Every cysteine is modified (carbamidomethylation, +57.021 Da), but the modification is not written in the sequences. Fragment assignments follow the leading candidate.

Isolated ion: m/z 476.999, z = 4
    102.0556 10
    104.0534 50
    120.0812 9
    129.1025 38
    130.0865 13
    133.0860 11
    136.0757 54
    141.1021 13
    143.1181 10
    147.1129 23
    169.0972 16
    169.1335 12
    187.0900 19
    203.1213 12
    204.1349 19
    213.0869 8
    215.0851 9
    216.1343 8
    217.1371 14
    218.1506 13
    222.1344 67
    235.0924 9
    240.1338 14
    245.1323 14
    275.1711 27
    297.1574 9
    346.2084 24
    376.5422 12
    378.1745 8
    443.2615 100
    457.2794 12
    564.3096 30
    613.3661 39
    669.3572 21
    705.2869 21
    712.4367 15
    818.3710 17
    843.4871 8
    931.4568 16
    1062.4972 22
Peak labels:
443.2615,y5
222.1344,y5(2+)
104.0534,M immonium
613.3661,y7
129.1025,y1-H2O
275.1711,y3
346.2084,y4
147.1129,y1
1062.4972,b9
705.2869,b6
204.1349,y2
818.3710,b7
931.4568,b8
169.0972,PA internal
712.4367,y8
217.1371,LM-CO internal
245.1323,LM internal
240.1338,PAA internal
141.1021,PA-CO internal
130.0865,y1-NH3
102.0556,E immonium
297.1574,PAAG internal
216.1343,b2
Best candidate: SKAECEILMMVGLPAAGK
Reliability: near certain, 99%
Formula: C81H141N21O25S3 | Matched intensity: 70% | Cleavages seen: 12 of 17 | Source protein: Heterogeneous nuclear ribonucleoprotein U-like protein 1 (HNRNPUL1, Q9BUJ2) | Observed mass: 1903.967 Da | Residues whose order the peaks leave open: S1-K2, A3-E6, G12-L13

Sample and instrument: Organism of origin: Homo sapiens. HEK293T cells transfected with V5-tagged FIH, PHD3 or empty vector, treated with DMOG or untreated; anti-V5 immunoprecipitation, tryptic digestion, LC-MS/MS on Q Exactive (HCD), MaxQuant label-free quantification. Recorded for this sample: strain: HEK293T; medium: DMEM with 10% fetal calf serum and 2 mM glutamine; method: Q Exactive, HCD, label-free. Peptides were generated by digestion with trypsin. Spectra were acquired by HCD fragmentation.